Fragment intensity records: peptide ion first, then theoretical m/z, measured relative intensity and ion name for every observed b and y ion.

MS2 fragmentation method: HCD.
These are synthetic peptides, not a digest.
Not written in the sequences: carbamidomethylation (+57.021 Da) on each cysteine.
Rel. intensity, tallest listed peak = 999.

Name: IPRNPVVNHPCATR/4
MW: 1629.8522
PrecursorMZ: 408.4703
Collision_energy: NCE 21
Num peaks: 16
175.119 5 y1
289.674 30 b5++
302.647 101 y5++
339.208 24 b6++
371.177 32 y6++
384.198 47 y10+++
428.198 24 y7++
474.246 35 y12+++
477.732 266 y8++
481.288 86 b4
506.597 999 y13+++
514.293 17 b9++
527.267 8 y9++
575.793 19 y10++
604.287 68 y5
890.521 9 b8

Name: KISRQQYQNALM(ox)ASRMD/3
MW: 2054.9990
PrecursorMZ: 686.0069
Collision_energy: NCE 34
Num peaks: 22
134.045 138 y1
242.186 162 b2
307.193 109 b5++
363.649 77 y6++
371.222 166 b6++
421.186 117 y3
452.754 253 b7++
508.218 292 y4
516.783 317 b8++
573.804 495 b9++
579.255 961 y5
609.323 390 b10++
726.291 999 y6
741.437 257 b6
839.375 452 y7
904.500 259 b7
907.917 362 y15++
910.412 183 y8
964.459 145 y16++
1024.455 237 y9
1032.558 135 b8
1146.601 104 b9

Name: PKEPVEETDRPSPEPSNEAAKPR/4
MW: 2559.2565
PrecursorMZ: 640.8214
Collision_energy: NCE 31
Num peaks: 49
175.119 29 y1
226.155 673 b2
236.156 32 y4++
271.674 120 y5++
272.172 220 y2
336.195 57 y6++
340.684 11 b6++
355.198 804 b3
393.217 110 y7++
400.267 116 y3
436.733 24 y8++
455.893 17 b12+++
471.304 314 y4
485.259 548 y9++
512.602 26 y14+++
531.258 63 b14+++
542.341 373 y5
551.319 24 b5
584.627 45 y16+++
591.293 49 b10++
592.620 13 b16+++
598.307 108 y11++
627.641 49 y17+++
641.823 41 y12++
670.656 75 y18+++
671.383 136 y6
673.648 65 b18+++
680.361 28 b6
683.336 93 b12++
690.349 65 y13++
703.678 57 y19+++
736.029 999 y20+++
768.400 81 y14++
779.044 165 y21+++
785.426 124 y7
796.384 593 b14++
821.742 94 y22+++
825.913 36 y15++
872.458 89 y8
876.437 103 y16++
888.426 98 b16++
940.958 98 y17++
945.447 71 b17++
969.511 155 y9
1005.480 296 y18++
1009.969 47 b18++
1025.479 18 b9
1055.014 94 y19++
1103.540 36 y20++

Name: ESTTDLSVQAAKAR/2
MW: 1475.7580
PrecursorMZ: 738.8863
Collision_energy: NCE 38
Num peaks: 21
175.119 161 y1
217.082 138 b2
246.156 100 y2
318.130 133 b3
372.230 24 y7++
374.251 101 y3
415.746 42 y8++
445.288 154 y4
472.288 33 y9++
516.325 258 y5
529.801 32 y10++
534.204 47 b5
580.325 38 y11++
630.849 20 y12++
644.384 529 y6
743.452 383 y7
830.484 999 y8
943.568 446 y9
1058.595 420 y10
1159.643 244 y11
1260.691 74 y12

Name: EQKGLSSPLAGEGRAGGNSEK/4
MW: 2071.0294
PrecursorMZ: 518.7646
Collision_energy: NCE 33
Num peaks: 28
147.113 89 y1
258.108 22 b2
276.155 20 y2
363.187 17 y3
365.690 10 b7++
378.183 9 y12+++
414.217 28 b8++
438.220 96 y9++
443.225 16 b4
448.229 314 y14+++
477.230 18 y4
477.239 18 y15+++
502.741 43 y10++
531.252 462 y11++
556.309 20 b5
566.771 999 y12++
591.273 10 y6
605.650 9 y19+++
623.313 410 y13++
643.341 24 b6
662.310 13 y7
671.839 278 y14++
715.355 22 y15++
730.373 62 b7
758.871 8 y16++
875.433 13 y9
1061.497 12 y11
1132.534 22 y12

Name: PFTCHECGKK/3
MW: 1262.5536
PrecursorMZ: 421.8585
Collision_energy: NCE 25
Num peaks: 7
147.113 402 y1
379.684 97 y6++
459.700 258 y7++
510.223 940 y8++
559.231 165 b9++
583.758 999 y9++
758.361 133 y6

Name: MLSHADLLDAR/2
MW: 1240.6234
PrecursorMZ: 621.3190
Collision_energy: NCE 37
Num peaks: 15
175.119 239 y1
245.132 83 b2
246.156 999 y2
332.164 18 b3
361.183 28 y3
441.231 68 b8++
455.741 138 y8++
469.223 26 b4
499.257 31 y9++
587.351 284 y5
655.287 60 b6
702.378 284 y6
773.415 520 y7
910.474 102 y8
997.506 197 y9

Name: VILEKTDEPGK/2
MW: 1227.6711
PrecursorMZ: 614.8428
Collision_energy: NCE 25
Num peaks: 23
147.113 58 y1
204.134 41 y2
213.160 527 b2
301.187 495 y3
326.244 125 b3
387.703 24 y7++
430.230 173 y4
452.225 46 y8++
455.286 122 b4
508.767 999 y9++
545.257 45 y5
565.309 322 y10++
583.381 39 b5
646.304 230 y6
684.429 36 b6
774.399 246 y7
799.456 177 b7
903.442 309 y8
928.499 307 b8
1016.526 692 y9
1025.551 10 b9
1082.573 48 b10
1129.610 19 y10

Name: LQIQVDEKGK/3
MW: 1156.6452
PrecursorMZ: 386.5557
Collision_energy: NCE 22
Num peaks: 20
147.113 8 y1
166.618 7 y3++
204.134 53 y2
231.140 110 y4++
242.150 657 b2
288.653 26 y5++
332.229 43 y3
338.187 38 y6++
355.234 52 b3
402.217 135 y7++
458.759 999 y8++
461.272 94 y4
483.293 56 b4
522.788 258 y9++
576.299 242 y5
582.361 9 b5
675.367 429 y6
697.388 19 b6
803.426 127 y7
916.510 6 y8

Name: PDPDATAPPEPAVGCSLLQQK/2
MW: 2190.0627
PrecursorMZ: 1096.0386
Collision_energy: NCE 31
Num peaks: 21
213.087 190 b2
275.171 41 y2
310.140 48 b3
403.230 41 y3
425.167 115 b4
496.204 131 b5
516.314 24 y4
597.251 92 b6
668.289 298 b7
716.430 13 y6
762.398 500 y14++
933.482 157 y8
989.999 21 y19++
991.437 20 b10
1032.551 47 y9
1200.641 293 y11
1329.683 21 y12
1426.736 160 y13
1523.789 999 y14
1594.826 93 y15
1695.873 39 y16